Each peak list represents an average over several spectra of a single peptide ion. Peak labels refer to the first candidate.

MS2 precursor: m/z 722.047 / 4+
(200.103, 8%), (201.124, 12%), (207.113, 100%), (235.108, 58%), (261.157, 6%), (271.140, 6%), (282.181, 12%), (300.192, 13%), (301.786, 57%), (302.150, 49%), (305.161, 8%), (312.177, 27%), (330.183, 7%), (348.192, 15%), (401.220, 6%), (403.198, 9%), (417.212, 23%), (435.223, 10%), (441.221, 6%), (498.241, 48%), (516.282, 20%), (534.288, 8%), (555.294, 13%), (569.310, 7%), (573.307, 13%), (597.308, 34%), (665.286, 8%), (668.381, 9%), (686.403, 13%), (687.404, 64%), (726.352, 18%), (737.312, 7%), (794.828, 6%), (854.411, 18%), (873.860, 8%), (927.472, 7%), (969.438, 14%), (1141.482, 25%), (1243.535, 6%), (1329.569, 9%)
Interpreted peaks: internal IS = 201.124; a2 = 207.113; b2 = 235.108; internal FI = 261.157; internal ISV-H2O = 282.181; internal ISV = 300.192; y2 = 312.177; b3-H2O = 330.183; b3 = 348.192; b4-H2O = 417.212; b4 = 435.223; y3 = 441.221; y4 = 498.241; b5-H2O = 516.282; b5 = 534.288; y5 = 597.308; y12^2 = 665.286; y6 = 726.352; y7 = 854.411; y8 = 969.438; y10 = 1141.482; y12 = 1329.569
Call: SFISVIAGGFGT[Phospho]DGS[Phospho]STGDDQEVGEHR (confidence 0.55) / SFIS[Phospho]VIAGGFGT[Phospho]DGSSTGDDQEVGEHR (confidence 0.25)
Same sequence; the site is what is uncertain.

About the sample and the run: The sample analysed here came from Escherichia coli. Fragmentation mode: HCD.